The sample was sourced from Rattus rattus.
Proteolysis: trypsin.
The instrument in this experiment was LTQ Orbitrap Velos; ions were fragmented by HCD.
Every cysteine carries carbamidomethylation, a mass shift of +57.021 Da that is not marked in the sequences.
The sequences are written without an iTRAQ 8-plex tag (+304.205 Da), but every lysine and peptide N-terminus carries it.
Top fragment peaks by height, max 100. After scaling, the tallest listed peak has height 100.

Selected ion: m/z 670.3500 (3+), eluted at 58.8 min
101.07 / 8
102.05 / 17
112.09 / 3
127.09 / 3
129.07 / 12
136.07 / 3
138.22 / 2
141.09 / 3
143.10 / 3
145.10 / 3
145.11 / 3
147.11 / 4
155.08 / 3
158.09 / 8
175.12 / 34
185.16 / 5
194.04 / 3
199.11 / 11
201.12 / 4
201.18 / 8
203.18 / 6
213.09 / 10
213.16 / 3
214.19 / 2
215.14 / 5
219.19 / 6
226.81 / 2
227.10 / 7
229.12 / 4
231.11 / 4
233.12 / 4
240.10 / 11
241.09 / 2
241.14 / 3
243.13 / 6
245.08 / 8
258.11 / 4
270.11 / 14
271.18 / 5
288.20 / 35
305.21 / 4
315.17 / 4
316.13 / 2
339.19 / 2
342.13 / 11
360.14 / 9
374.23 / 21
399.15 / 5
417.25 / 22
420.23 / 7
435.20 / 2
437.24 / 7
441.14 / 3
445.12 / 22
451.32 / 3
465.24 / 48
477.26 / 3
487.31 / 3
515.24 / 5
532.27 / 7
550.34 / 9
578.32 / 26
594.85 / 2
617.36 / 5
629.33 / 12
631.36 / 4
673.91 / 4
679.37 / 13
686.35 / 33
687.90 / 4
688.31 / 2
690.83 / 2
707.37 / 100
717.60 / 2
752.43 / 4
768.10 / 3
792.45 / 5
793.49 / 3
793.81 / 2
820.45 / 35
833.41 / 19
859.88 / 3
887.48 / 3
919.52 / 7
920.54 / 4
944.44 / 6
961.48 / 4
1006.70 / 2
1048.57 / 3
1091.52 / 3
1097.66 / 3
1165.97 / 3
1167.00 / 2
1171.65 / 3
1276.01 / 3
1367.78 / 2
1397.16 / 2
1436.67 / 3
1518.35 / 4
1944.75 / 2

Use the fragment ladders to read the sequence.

The neutral mass is 2008.028 Da for the 3+ precursor at m/z 670.3500.

Starting from water plus a proton (19.018), the y series reads from the C-terminus:
y1 175.12: +156.10 = R
y2 288.20: +113.08 = L/I
y3 417.25: +129.05 = E
y4 532.27: +115.02 = D
y5 629.33: +97.06 = P
y6 686.35: +57.02 = G
y7 833.41: +147.06 = F
y8 961.48: +128.07 = Q
Beyond the last y ion, up to the whole peptide (MH+): 1047.56 = an unassigned stretch

b series, read from the N-terminus, starting from a proton (1.007):
b1 465.24: +464.23 = C(+57.02) with the terminal +304.21
b2 578.32: +113.08 = L/I
b3 707.37: +129.05 = E
b4 820.45: +113.08 = L/I
b5 919.52: +99.07 = V
b6 1048.57: +129.05 = E

The matched peptide reads CLELVEQFGPDELR and has a calculated mass of 2008.024 Da. Caveat: nothing in these steps tells L from I.

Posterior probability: 0.99
Ion assignments:
b3 707.37
b1 465.24
b4 820.45
y2 288.20
y1 175.12
y6 686.35
b2 578.32
y3 417.25
y7 833.41
imm. E 102.05
internal GPD 270.11
a3 679.37
y5 629.33
internal EQ-H2O 240.10
internal PDE 342.13
internal PD 213.09
a2 550.34
internal DE 245.08
y1-NH3 158.09
imm. Q 101.07
y4 532.27
b5 919.52
a1 437.24
y8-NH3 944.44
internal LE 243.13
a4 792.45
internal GPDE 399.15
internal LV-CO 185.16
internal LE-CO 215.14
y2-NH3 271.18
y4-NH3 515.24
y5^2 315.17
internal EQ 258.11
internal VE 229.12
internal VE-CO 201.12
y8 961.48
internal GP 155.08
b6 1048.57
internal LV 213.16
imm. R-NH3 112.09
internal GP-CO 127.09